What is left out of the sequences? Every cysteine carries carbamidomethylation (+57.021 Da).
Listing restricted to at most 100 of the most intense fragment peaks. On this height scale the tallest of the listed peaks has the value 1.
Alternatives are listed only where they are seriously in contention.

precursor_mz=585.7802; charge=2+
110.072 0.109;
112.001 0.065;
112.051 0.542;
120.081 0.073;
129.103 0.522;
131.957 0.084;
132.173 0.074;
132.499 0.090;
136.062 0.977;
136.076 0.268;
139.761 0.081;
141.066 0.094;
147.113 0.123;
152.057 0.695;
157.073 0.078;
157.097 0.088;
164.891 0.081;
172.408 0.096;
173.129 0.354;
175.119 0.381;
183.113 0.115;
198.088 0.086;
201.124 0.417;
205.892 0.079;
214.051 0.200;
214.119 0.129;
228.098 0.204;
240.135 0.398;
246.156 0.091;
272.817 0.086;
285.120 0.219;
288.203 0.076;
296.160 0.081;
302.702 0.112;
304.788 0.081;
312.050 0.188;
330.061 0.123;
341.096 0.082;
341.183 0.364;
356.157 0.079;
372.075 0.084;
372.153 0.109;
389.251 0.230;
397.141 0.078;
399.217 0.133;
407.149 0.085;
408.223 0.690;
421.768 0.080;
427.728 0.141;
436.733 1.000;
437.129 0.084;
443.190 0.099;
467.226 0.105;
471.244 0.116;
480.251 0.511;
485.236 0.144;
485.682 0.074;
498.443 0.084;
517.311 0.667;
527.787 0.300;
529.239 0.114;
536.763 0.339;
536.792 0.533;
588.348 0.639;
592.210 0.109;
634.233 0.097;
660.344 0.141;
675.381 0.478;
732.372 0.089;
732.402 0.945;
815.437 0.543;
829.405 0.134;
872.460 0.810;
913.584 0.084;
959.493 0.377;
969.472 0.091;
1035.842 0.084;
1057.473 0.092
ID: LSGT(+79.97)GSAGATIR
Posterior probability: 0.99
PTMs: phosphorylation on T4
Chemical formula: C44H80N15O20P
Calculated monoisotopic mass: 1169.5442 Da
Explained intensity: 53%
Bonds covered: 9 of 11
Source protein: Phosphoglucomutase-1 (PGM1, P36871)
Location: 504-515
Measured neutral mass: 1169.546 Da
Stretches of unproven order: G3-T4, G8-A9
Peak identities:
175.12	y1
288.20	y2
389.25	y3
517.31	y5
588.35	y6
675.38	y7
732.40	y8
1057.47	y11
529.24	y11++
201.12	b2
815.44	y9-H3PO4
408.22	y9-H3PO4++
872.46	y10-H3PO4
436.73	y10-H3PO4++
959.49	y11-H3PO4
480.25	y11-H3PO4++
183.11	b2-H2O
240.14	b3-H2O
341.18	b4-H3PO4
485.24	b6-H3PO4
173.13	a2
536.79	p-H3PO4++

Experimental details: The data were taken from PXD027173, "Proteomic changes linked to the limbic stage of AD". Species sampled: Homo sapiens. The sample: material: brain tissue, hippocampal formation; clinical group: Alzheimer's disease (Braak stage III-IV); extract: Fe(III)-IMAC phosphopeptide enrichment. The proteins had been digested by trypsin. The instrument was Q Exactive HF, and the fragmentation method was HCD.